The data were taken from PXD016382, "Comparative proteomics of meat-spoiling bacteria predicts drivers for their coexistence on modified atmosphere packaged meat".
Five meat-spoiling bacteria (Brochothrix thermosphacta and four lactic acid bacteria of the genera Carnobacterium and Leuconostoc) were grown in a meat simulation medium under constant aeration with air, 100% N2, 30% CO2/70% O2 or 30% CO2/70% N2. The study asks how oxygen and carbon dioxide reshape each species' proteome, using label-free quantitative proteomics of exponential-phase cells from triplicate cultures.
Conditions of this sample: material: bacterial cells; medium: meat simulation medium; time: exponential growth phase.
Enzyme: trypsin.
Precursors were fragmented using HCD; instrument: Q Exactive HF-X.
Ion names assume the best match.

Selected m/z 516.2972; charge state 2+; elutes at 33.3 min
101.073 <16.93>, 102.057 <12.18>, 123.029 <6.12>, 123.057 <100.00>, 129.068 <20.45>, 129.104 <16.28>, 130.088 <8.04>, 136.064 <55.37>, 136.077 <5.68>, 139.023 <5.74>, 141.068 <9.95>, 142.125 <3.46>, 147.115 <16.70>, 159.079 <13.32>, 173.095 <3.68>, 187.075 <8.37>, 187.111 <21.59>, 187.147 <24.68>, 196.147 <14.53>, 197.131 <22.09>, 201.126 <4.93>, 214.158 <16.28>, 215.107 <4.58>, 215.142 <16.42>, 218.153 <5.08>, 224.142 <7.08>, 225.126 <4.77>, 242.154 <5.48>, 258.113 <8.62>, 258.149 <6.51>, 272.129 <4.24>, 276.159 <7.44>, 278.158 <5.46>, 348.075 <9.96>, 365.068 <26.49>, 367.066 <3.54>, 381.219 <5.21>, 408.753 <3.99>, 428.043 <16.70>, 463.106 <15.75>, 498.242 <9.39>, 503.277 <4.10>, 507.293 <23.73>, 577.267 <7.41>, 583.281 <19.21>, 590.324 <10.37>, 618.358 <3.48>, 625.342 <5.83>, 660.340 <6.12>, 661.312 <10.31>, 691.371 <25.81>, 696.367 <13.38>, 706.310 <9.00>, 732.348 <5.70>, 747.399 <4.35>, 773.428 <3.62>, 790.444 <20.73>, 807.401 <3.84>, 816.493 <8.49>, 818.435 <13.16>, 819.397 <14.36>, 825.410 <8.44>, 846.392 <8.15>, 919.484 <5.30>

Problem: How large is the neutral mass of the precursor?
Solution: The calculation (m/z − 1.00728) × 2 returns 1030.580 Da.

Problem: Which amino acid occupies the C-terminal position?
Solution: Residue: lysine (K).

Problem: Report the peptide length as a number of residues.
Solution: The peptide has 9 residues.

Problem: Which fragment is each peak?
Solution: 101.073 is a1, 102.057 is E immonium, 129.104 is y1-H2O, 130.088 is y1-NH3, 147.115 is y1, 214.158 is a2, 224.142 is b2-H2O, 225.126 is b2-NH3, 242.154 is b2, 258.149 is y2-H2O, 276.159 is y2, 507.293 is prec-H2O^2+, 590.324 is y5, 625.342 is b6-H2O, 691.371 is y6, 790.444 is y7

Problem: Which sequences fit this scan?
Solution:
1) QIVTSNLEK 0.99
Probably mixed in: LTAEEVAATK, charge 2, m/z 516.79; its peaks: 215.142 is b2, 618.358 is y6, 747.399 is y7, 818.435 is y8, 919.484 is y9